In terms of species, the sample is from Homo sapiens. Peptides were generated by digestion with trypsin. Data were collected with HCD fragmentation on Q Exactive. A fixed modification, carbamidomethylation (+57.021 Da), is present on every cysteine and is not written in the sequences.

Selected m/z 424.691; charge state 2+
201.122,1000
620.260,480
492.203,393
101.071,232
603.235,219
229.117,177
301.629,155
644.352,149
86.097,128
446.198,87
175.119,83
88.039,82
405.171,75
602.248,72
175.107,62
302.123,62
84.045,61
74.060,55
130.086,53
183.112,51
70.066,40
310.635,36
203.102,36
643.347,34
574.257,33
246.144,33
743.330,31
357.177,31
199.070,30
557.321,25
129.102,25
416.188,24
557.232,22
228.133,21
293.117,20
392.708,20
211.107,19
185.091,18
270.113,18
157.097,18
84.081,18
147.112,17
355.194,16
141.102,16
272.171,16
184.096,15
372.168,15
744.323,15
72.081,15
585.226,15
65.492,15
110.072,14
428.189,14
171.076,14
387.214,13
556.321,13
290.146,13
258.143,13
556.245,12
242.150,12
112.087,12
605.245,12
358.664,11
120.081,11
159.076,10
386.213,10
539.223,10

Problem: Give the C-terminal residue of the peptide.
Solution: Residue: arginine (R).

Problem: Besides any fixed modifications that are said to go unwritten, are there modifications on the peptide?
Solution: Yes, the peptide carries deamidation on N7.

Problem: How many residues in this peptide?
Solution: Residues: 8.

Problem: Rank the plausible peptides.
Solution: LDGASDN[+0.9840]R 95%

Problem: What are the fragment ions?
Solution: y1 175.119; y2 290.146; y3 405.171; y4 492.203; y6 620.260; y6²⁺ 310.635; b2 229.117; b4 357.177; y6-H2O 602.248; y6-NH3 603.235; y6-H2O²⁺ 301.629; y6-NH3²⁺ 302.123; b2-H2O 211.107; a2 201.122; a3 258.143; AS internal 159.076; L/I immonium 86.097; D immonium 88.039; R-NH3 immonium 112.087

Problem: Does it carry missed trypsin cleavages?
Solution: Missed sites: 0.

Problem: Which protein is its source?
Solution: Msx2-interacting protein (SPEN, Q96T58), residues 133 to 140.

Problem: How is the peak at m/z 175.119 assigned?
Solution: m/z 175.119 is y1: the last residue (R), charge 1+.

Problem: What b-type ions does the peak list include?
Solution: b2 and b4.